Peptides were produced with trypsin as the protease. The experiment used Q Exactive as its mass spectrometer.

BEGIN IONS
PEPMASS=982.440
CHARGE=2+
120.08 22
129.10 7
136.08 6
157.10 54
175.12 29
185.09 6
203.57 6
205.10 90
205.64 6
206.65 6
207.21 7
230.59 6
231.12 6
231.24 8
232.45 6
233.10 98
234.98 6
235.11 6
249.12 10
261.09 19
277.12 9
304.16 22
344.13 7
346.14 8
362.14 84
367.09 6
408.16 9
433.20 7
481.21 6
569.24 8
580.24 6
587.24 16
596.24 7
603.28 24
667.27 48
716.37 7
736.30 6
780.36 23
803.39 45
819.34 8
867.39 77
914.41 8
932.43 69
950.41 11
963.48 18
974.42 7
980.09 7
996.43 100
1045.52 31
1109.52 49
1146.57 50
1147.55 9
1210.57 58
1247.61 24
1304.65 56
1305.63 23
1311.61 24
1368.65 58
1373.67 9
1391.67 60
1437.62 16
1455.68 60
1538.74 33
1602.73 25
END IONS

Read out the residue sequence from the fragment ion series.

The neutral mass calculated from the precursor m/z 982.440 and charge 2+ is 1962.865 Da.

y ions, from the C-terminus, starting at water plus a proton (19.018):
y1 175.12: +156.10 = R
y2 304.16: +129.04 = E
y3 433.20: +129.04 = E
y4 580.24: +147.04 = M(+15.99)
y5 667.27: +87.03 = S
y6 780.36: +113.09 = L/I
y7 867.39: +87.03 = S
y8 996.43: +129.04 = E
y9 1109.52: +113.09 = L/I
y10 1210.57: +101.05 = T
y11 1311.61: +101.04 = T
y12 1368.65: +57.04 = G
y13 1455.68: +87.03 = S
The gap from the last y ion to the whole peptide (MH+) is 508.19, which corresponds to a gap, not read here

b ions: N-terminus first, starting mass one proton (1.007):
b2 233.10: +232.09 = maybe M + T; order not shown
b3 362.14: +129.04 = E
b5 596.24: +234.10 = maybe A + Y, or F + S, or H + P; order not shown

b 362.14 plus y 1455.68 differs from the neutral mass plus two protons by 147.06 = F

Sequence with mass gaps: <232.09>EFSGTTLESLSM(+15.99)EER. Leu and Ile weigh the same, so both are written L.

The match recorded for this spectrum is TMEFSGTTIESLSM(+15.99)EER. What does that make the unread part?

- TM: calculated 232.088, observed 232.09
Whole peptide: calculated 1962.855 Da, measured 1962.865.

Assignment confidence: 99%
Peak labels: 120.08 = imm. F | 175.12 = y1 | 205.10 = a2 | 233.10 = b2 | 235.11 = int(FS) | 249.12 = int(EF-CO) | 261.09 = int(ME) | 277.12 = int(EF) | 304.16 = y2 | 344.13 = b3-H2O | 362.14 = b3 | 408.16 = int(MEF) | 433.20 = y3 | 580.24 = y4 | 596.24 = b5 | 603.28 = y5-CH4SO | 667.27 = y5 | 736.30 = b7-H2O | 780.36 = y6 | 803.39 = y7-CH4SO | 867.39 = y7 | 932.43 = y8-CH4SO | 996.43 = y8 | 1045.52 = y9-CH4SO | 1109.52 = y9 | 1146.57 = y10-CH4SO | 1210.57 = y10 | 1247.61 = y11-CH4SO | 1311.61 = y11 | 1368.65 = y12 | 1391.67 = y13-CH4SO | 1455.68 = y13 | 1538.74 = y14-CH4SO | 1602.73 = y14